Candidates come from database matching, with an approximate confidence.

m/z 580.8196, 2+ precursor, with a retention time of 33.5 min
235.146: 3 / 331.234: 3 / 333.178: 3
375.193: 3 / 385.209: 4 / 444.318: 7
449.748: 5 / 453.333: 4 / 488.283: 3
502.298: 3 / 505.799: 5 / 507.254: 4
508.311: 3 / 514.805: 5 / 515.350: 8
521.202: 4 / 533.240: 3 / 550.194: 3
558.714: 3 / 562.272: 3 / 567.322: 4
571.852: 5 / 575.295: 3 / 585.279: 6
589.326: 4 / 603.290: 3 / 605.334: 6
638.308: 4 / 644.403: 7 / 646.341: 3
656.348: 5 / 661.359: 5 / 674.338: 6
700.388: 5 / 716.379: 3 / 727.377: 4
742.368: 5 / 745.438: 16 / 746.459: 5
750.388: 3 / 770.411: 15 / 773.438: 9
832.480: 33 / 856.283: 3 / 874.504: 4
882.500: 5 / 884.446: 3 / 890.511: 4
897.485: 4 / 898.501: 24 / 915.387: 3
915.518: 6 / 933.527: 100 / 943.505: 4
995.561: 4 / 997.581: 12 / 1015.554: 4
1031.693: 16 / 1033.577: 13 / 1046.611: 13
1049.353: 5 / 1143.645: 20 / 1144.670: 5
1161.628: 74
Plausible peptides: {"YVKDFITFK": 0.90}
PTMs: none
Formula: C58H85N11O14
Precursor mass error: -2.7 ppm
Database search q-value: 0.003
Measured neutral mass: 1159.625 Da
Marked peaks: y7 (898.50); y6 (770.41); y8 (997.58); y7^2+ (449.75); a2 (235.15); y4 (508.31); b6-NH3^2+ (375.19)
Likely co-fragmented peptide: IITSTEALALK (2+, m/z 580.35): y3 (331.23); y4 (444.32); y5 (515.35); b7 (716.38); y8 (832.48); y9 (933.53); y10 (1046.61)

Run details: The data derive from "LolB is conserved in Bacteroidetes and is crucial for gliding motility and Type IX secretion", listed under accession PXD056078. The sample was sourced from Flavobacterium johnsoniae. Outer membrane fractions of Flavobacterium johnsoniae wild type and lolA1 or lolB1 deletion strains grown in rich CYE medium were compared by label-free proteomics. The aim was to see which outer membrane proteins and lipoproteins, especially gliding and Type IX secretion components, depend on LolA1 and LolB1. The enzyme used for digestion was trypsin. Instrument = timsTOF Pro.